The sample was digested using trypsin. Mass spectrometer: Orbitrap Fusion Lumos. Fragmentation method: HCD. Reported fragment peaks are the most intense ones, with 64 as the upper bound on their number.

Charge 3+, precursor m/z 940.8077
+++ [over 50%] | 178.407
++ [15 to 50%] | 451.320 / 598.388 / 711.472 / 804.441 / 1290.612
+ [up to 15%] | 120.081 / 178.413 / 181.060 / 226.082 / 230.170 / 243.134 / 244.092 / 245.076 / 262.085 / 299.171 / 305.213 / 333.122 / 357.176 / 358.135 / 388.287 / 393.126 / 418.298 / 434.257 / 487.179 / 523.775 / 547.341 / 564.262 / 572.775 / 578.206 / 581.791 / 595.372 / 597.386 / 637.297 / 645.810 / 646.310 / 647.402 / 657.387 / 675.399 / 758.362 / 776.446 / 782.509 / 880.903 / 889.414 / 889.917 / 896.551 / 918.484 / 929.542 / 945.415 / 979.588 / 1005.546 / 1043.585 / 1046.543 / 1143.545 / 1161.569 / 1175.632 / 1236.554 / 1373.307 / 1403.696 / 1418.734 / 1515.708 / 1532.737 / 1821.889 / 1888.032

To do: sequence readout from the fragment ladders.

The precursor m/z of 940.8077 at charge 3+ translates to a neutral mass of 2819.401 Da.

y ladder, starting at 19.018 for water plus a proton, read from the C-terminus:
y1 451.320: +432.302 = K(+304.21)
y2 598.388: +147.068 = F
y3 711.472: +113.084 = L/I
y4 782.509: +71.037 = A
y5 896.551: +114.042 = N
y6 1043.585: +147.034 = M(+15.99)
Subtracting the last y ion from MH+: 1776.82 = a gap, not read here

b-ion ladder, read starting at the N-terminus, from a single proton (1.007):
b1 434.257: +433.250 = E with the terminal +304.21
b2 547.341: +113.084 = L/I
b3 675.399: +128.058 = Q
b4 804.441: +129.042 = E
b5 918.484: +114.043 = N
b6 1046.543: +128.059 = Q
b7 1161.569: +115.026 = D
b8 1290.612: +129.043 = E
b9 1403.696: +113.084 = L/I
b10 1532.737: +129.041 = E

Given the precursor mass, the b ion at 1532.737 and the y ion at 1043.585 break bonds that are 245.09 apart: perhaps M + N (order unknown)

Together the steps give [TMTpro]-ELQENQDELE[gap 245.09]M[Oxidation]NALFK[TMTpro], with each open stretch written as its mass. Read L as L or I.

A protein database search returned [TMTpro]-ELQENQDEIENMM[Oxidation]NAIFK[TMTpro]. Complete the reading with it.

NM accounts for the 245.09 gap (calc. 245.083).
Total: 2819.397 Da calculated, 2819.401 Da from the precursor.

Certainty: 0.98
Fragment matches:
* 120.08 = imm F
* 226.08 = internal-EN-H2O
* 243.13 = internal-EI
* 244.09 = internal-EN
* 245.08 = internal-DE
* 262.09 = internal-M[Oxidation]N
* 299.17 = internal-NAI
* 305.21 = intact tag
* 333.12 = internal-M[Oxidation]NA
* 357.18 = internal-IEN
* 358.14 = internal-NQD
* 393.13 = internal-NMM[Oxidation]
* 434.26 = b1
* 451.32 = y1
* 487.18 = internal-ENQD
* 547.34 = b2
* 598.39 = y2
* 647.40 = a3
* 657.39 = b3-H2O
* 675.40 = b3
* 711.47 = y3
* 776.45 = a4
* 782.51 = y4
* 804.44 = b4
* 896.55 = y5
* 918.48 = b5
* 979.59 = y6-CH4SO
* 1043.59 = y6
* 1046.54 = b6
* 1161.57 = b7
* 1290.61 = b8
* 1403.70 = b9
* 1515.71 = b10-NH3
* 1532.74 = b10